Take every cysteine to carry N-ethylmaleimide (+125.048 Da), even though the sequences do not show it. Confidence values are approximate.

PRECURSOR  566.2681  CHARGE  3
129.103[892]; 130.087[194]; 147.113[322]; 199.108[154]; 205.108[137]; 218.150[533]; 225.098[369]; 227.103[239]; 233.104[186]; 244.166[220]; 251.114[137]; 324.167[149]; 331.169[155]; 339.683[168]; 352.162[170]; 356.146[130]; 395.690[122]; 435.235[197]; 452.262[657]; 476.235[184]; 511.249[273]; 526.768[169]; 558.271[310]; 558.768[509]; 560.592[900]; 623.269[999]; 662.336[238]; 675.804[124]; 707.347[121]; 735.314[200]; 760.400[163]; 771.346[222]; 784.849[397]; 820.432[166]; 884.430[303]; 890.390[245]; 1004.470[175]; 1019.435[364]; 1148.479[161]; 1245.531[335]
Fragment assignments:
129.103,y1-18
130.087,y1-17
147.113,y1
199.108,PE-28 internal
218.150,y2
225.098,SH internal
227.103,PE internal
324.167,VSH internal
331.169,b6-17(2+)
339.683,b6(2+)
356.146,PEE internal
395.690,b7-17(2+)
435.235,b4-17
452.262,b4
476.235,y4
560.592,precursor-17(3+)
623.269,y10(2+)
662.336,y6
675.804,b11(2+)
735.314,y12(2+)
784.849,y13(2+)
890.390,y7
1019.435,y8
1148.479,y9
1245.531,y10
Best match: KVSHPEECSVEEAK
Conf.: 99%
Monoisotopic mass: 1695.7774 Da
Error: +3.0 ppm
From protein: LD02979p (RanBP3, Q9VCI7)
Protein positions: 356-369
Neutral mass: 1695.782 Da
Order not shown by the fragments: S3-H4, S9-V10

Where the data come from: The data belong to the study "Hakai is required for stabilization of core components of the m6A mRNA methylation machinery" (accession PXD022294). Derived from Drosophila melanogaster. Experimental condition: strain: S2R+; material: cells; silac mix: Hakai knockdown (heavy) vs lacZ control knockdown (light), forward. Cleavage enzyme: trypsin. MS/MS on Q Exactive Plus, fragmentation by HCD.